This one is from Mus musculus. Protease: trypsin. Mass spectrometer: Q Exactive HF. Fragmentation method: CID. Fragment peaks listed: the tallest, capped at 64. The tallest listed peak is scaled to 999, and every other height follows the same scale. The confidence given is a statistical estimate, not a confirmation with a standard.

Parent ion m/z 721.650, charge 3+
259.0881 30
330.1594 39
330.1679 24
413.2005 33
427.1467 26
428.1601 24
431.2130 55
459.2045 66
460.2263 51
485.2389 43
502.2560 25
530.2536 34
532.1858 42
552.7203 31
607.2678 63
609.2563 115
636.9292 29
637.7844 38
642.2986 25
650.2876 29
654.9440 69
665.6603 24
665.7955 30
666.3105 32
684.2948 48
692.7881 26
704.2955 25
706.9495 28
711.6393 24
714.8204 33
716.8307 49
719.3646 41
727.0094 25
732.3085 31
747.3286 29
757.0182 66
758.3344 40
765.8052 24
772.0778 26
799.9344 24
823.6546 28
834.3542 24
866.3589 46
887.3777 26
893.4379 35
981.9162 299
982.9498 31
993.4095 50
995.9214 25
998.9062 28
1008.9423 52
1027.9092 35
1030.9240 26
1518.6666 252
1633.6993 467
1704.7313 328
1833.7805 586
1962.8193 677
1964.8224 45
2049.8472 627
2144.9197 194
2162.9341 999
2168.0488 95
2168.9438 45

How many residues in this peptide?
Residues: 19.

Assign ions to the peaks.
607.2678,y5
993.4095,y8
609.2563,y10(2+)
665.7955,y11(2+)
1518.6666,y13
1633.6993,y14
1704.7313,y15
1833.7805,y16
1962.8193,y17
981.9162,y17(2+)
654.9440,y17(3+)
2049.8472,y18
330.1679,b3
459.2045,b4
530.2536,b5
732.3085,b7
431.2130,a4
2162.9341,precursor

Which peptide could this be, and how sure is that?
LSEEADSTISHQEESEESR
Chance of being right: 99%
Other contenders: nothing close